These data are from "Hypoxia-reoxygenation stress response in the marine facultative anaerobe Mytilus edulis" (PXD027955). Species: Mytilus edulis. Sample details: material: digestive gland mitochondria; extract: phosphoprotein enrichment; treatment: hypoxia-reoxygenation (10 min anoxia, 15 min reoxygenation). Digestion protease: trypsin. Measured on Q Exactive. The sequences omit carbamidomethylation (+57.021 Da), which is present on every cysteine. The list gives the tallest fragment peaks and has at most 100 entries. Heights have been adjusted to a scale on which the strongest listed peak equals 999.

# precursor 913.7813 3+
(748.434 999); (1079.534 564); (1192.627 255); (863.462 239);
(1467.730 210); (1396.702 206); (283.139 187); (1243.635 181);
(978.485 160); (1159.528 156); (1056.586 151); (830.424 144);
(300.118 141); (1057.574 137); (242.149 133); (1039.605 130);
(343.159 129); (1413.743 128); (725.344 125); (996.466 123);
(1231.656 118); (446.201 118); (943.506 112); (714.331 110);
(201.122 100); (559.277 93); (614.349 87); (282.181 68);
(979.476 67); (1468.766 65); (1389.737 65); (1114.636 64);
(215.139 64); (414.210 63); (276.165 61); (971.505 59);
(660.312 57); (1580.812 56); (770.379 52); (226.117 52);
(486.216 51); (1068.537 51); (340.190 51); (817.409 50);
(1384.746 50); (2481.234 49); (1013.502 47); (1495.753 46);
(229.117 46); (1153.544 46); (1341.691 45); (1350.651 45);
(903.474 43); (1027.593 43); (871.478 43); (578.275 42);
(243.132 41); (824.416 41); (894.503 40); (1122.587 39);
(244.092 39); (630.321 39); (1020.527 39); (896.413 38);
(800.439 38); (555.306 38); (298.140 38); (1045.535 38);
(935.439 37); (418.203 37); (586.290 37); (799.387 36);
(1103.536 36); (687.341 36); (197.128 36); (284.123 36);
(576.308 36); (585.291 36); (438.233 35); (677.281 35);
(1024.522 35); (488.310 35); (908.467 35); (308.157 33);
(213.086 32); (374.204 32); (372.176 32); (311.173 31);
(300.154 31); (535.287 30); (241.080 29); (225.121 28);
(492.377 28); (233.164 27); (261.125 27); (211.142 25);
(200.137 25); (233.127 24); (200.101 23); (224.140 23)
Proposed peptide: VDQLEEPGQYIAGFITDDPYLVTR, probability 90%
Mods: none | Theoretical neutral mass: 2738.3439 Da | Explained intensity: 54% | Organism: Mytilus edulis | Measured neutral mass: 2738.322 Da
Identified fragments: y2+ (276.165) | y4+ (488.310) | y6+ (748.434) | y7+ (863.462) | y8+ (978.485) | y9+ (1079.534) | y10+ (1192.627) | y12+ (1396.702) | y13+ (1467.730) | y14+ (1580.812) | y18++ (1013.502) | b3+ (343.159) | b5+ (585.291) | b6+ (714.331) | b9+ (996.466) | b10+ (1159.528) | b4-H2O+ (438.233) | int(IT-H2O) (197.128) | int(VT) (201.122) | int(DP) (213.086) | int(IT) (215.139) | int(LE-H2O) (225.121) | int(PY-CO) (233.127) | int(QL) (242.149) | int(LE) (243.132) | int(DQ) (244.092) | int(PY) (261.125) | int(PGQ) (283.139) | int(EPG) (284.123) | int(LEE) (372.176) | int(PYL) (374.204) | int(PGQY) (446.201) | int(DQLE) (486.216) | int(PGQYIA) (630.321)